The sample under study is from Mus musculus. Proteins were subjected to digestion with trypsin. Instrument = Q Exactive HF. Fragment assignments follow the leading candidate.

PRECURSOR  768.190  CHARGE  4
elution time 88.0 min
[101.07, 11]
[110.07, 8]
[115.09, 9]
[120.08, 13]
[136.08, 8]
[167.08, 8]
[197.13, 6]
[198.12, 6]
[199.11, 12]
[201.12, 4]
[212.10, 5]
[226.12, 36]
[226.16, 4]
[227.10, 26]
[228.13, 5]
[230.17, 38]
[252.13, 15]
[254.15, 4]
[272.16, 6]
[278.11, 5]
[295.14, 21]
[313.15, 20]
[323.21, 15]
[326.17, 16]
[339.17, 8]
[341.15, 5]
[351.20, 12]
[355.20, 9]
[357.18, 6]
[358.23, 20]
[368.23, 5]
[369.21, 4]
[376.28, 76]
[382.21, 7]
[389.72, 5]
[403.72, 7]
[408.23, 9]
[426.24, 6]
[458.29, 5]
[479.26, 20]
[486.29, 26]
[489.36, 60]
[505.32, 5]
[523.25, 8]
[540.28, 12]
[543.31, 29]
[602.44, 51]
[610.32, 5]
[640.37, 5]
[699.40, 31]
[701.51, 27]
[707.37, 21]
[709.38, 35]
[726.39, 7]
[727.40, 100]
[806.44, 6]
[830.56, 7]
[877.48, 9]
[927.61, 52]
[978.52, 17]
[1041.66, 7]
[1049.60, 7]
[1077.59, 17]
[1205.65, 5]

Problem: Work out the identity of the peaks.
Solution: y_1 +K(tmt) at 376.28, y_2 +L at 489.36, y_3 +L at 602.44, y_4 +V at 701.51, y_5 +E at 830.56, y_6 +P at 927.61, y_7 +N at 1041.66, b_1 +(tmt)-Q at 358.23, b_2 +Q at 486.29, b_3 +G at 543.31, b_4 +P at 640.37, b_5 +S at 727.40, b_8 +PPG at 978.52, b_9 +V at 1077.59, b_10 +Q at 1205.65, b_5-H2O at 709.38, b_6-H2O at 806.44, a_2 at 458.29, a_5 at 699.40, a_9 at 1049.60, internal PQ-CO at 198.12, internal PE-CO at 199.11, internal SL at 201.12, internal NP at 212.10, internal PQ at 226.12, internal PE at 227.10, internal VQ at 228.13, internal PPG at 252.13, internal PGV at 254.15, internal PQS-H2O at 295.14, internal PQS at 313.15, internal PEV at 326.17, internal GPSP at 339.17, internal NPE at 341.15, internal PPGV at 351.20, internal QLD at 357.18, internal PGVQ at 382.21, internal PQSL at 426.24, internal PPGVQ at 479.26, internal PQSLN at 540.28, imm Q at 101.07, intact tag at 230.17

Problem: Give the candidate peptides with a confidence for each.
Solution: (tmt)-QQGPSPPGVQLDVAPQSLNPEVLLK(tmt) - 99%

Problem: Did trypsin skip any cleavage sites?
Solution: No site was missed.

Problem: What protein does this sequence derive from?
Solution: Bcl-2-like protein 13 (Bcl2l13, P59017), residues 31 to 55.